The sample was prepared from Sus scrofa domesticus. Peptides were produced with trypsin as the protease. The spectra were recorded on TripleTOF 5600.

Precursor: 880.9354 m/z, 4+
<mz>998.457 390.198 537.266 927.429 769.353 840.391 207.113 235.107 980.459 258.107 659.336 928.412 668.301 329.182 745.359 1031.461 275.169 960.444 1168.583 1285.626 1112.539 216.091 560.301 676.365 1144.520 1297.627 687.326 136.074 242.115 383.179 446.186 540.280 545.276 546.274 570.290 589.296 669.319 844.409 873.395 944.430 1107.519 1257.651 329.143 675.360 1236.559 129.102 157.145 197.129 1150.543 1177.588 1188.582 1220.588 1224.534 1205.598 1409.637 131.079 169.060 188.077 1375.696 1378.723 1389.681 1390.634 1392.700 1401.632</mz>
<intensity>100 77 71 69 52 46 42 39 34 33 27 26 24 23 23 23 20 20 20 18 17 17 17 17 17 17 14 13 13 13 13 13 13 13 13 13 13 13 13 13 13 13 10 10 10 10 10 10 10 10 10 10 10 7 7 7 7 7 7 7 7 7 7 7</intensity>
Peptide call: AYLTNLYLSADSDKVQEAIQEGIASATMFDGAK
Est. probability: 90%
Also possible: n/a
Chemical formula: C154H242N38O54S
Calculated monoisotopic mass: 3519.7079 Da
Mass error: +1.3 ppm
Backbone bonds with an ion: 14 of 32
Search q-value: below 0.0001
Order taken from the database: L3-L6, Y7-Q20, G31-K33
Peaks accounted for:
129.10  y1-H2O
136.07  Imm-Y
207.11  a2
235.11  b2
258.11  int(QE)
275.17  y3
329.14  int(QEA)
329.18  int(LTN)
390.20  y4
446.19  int(DSDK)
537.27  y5
545.28  b5-H2O
659.34  b6-NH3
668.30  y6
676.37  b6
769.35  y7
840.39  y8
927.43  y9
980.46  y10-H2O
998.46  y10
1112.54  b20^2
1150.54  y32^3
1168.58  y12
1205.60  b22^2
1297.63  y13
1409.64  b13-H2O